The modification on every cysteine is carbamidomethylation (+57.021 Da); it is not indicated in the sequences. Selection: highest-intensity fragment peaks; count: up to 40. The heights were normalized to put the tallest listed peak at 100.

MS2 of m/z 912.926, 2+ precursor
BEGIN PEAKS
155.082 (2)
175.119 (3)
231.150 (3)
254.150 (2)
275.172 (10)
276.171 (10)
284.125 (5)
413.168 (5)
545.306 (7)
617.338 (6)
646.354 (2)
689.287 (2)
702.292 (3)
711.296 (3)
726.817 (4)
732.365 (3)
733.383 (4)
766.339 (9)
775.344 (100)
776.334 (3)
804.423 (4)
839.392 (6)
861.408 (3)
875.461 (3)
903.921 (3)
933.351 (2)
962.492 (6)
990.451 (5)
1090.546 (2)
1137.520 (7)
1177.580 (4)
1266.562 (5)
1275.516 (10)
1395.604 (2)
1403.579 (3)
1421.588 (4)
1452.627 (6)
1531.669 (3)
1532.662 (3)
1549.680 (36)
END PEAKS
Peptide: GGLGESM[Oxidation]SQSAASTPSVSR - 90%
Mods: oxidation on M7
Chemical formula: C71H121N23O31S
Explained intensity: 12%
Precursor neutral mass: 1823.837 Da
Order not fixed by the main ion series: G1-M7, P15-S18
Annotation: 175.119 [y1]; 545.306 [y5]; 646.354 [y6]; 733.383 [y7]; 804.423 [y8]; 875.461 [y9]; 903.921 [precursor-H2O 2+]; 962.492 [y10]; 1090.546 [y11]; 1177.580 [y12]
Likely co-fragmented peptide: FKPGEEFEEDRADGAK, 2+, precursor 912.92. Ions: 275.172 [y3]; 276.171 [b2]; 617.338 [y6]; 732.365 [y7]; 861.408 [y8]; 990.451 [y9]; 1137.520 [y10]; 1266.562 [y11]; 1395.604 [y12]; 1452.627 [y13]; 1549.680 [y14]

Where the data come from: Organism(s): Bombyx mori. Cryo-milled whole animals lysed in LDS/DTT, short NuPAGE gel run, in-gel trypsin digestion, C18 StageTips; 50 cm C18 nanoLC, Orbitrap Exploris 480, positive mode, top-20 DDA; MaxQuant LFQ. Digestion enzyme: trypsin. Instrument: Orbitrap Exploris 480, HCD.